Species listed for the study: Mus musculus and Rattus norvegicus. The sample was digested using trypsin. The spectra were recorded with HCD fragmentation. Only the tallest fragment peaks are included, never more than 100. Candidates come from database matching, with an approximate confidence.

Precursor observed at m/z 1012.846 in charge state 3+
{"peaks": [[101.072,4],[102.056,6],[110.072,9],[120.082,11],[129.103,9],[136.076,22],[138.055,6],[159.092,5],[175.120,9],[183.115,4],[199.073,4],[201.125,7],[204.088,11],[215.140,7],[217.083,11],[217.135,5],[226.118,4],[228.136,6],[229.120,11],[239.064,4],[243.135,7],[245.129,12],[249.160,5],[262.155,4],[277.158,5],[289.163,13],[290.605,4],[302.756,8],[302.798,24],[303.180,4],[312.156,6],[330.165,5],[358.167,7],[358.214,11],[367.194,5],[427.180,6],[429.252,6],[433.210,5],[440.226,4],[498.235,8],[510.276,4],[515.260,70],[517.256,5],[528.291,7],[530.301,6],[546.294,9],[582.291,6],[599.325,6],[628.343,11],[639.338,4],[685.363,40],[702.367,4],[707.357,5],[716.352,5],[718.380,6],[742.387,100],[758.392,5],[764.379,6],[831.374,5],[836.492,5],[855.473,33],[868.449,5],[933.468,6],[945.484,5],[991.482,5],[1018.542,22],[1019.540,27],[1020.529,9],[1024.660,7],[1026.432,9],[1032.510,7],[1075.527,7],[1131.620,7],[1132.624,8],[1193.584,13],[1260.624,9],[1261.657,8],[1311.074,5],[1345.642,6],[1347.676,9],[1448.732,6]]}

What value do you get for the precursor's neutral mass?
It is 3035.516 Da, since (m/z − 1.00728) × 3 gives that value.

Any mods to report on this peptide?
None to report.

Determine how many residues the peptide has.
29 amino acid residues.

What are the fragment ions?
175.12 = y1 | 289.16 = y3 | 515.26 = y5 | 628.34 = y6 | 685.36 = y7 | 742.39 = y8 | 855.47 = y9 | 1018.54 = y10 | 1131.62 = y11 | 433.21 = b4 | 546.29 = b5 | 718.38 = b7 | 991.48 = b10 | 498.24 = y5-NH3 | 599.33 = b6-H2O | 199.07 = ES-H2O internal | 201.13 = EV-CO internal | 215.14 = LE-CO internal | 217.08 = ES internal | 217.14 = PF-CO internal | 228.14 = LGG internal | 229.12 = EV internal | 243.14 = LE internal | 245.13 = PF internal | 249.16 = LY-CO internal | 277.16 = LY internal | 312.16 = LES-H2O internal | 330.17 = LES internal | 358.21 = PFL internal | 429.25 = PFLA internal | 530.30 = PFLAT internal | 102.06 = Imm-E | 120.08 = Imm-F | 136.08 = Imm-Y | 1019.54 = y10 iso1 | 1132.62 = y11 iso1

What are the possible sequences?
STPFLATGESEVLDLESELYLGGLPEGGR [0.99]

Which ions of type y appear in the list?
y1, y3, y5, y6, y7, y8, y9, y10 and y11.

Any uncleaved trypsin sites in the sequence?
Missed sites: 0.

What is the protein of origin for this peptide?
Neurexin-2 (Nrxn2, E9Q7X7, Mus musculus), residues 608 to 636; the same sequence is also encoded elsewhere (other genes: 3).